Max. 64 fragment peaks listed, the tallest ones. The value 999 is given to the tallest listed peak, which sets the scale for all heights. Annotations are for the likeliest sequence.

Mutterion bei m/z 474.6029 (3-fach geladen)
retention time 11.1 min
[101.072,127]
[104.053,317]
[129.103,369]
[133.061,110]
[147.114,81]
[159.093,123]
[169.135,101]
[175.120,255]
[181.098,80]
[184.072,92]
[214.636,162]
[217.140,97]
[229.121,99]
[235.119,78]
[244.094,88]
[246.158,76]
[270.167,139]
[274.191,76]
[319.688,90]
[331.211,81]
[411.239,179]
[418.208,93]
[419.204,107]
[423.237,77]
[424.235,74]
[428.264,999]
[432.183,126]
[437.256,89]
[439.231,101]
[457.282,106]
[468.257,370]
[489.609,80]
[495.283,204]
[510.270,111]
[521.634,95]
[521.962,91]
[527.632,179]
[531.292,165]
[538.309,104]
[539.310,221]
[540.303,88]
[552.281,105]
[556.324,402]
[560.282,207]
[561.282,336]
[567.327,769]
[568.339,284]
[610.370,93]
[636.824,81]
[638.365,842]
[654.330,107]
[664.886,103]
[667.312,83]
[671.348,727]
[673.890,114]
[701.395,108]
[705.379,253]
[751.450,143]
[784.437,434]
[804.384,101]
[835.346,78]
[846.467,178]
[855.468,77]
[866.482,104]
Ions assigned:
y1	175.120
y2	274.191
y3	331.211
y4	428.264
y4++	214.636
y5	556.324
y6	671.348
y7	784.437
y8	855.468
b5	468.257
b6	567.327
b7	638.365
b7++	319.688
b8	751.450
b9	866.482
y4-NH3	411.239
y6-NH3	654.330
a7	610.370
internal ID	229.121
internal DQ	244.094
internal PAGNV	439.231
internal PAGNVA	510.270
imm(Q)	101.072
Best match: KPAGNVAIDQPGVR
Est. probability: 99%
PTMs: none
Formula: C61H104N20O19
Theoretical neutral mass: 1420.7787 Da
Error: +5.8 ppm
Matched intensity: 53%
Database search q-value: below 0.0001
Precursor neutral mass: 1420.787 Da
Residues the ladder does not order: K1-N5

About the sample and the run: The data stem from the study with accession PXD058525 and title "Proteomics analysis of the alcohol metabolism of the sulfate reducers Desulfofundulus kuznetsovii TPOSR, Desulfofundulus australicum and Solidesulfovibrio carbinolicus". Experimental condition: material: cells; genotype: wild type; treatment: electron donor: ethanol; dose: 20 mM; medium: sulfate basal medium with cobalt and vitamin B12; time: mid-exponential phase. Digestion was done with trypsin. For these measurements the instrument was Orbitrap Exploris 480 and fragmentation was done by HCD.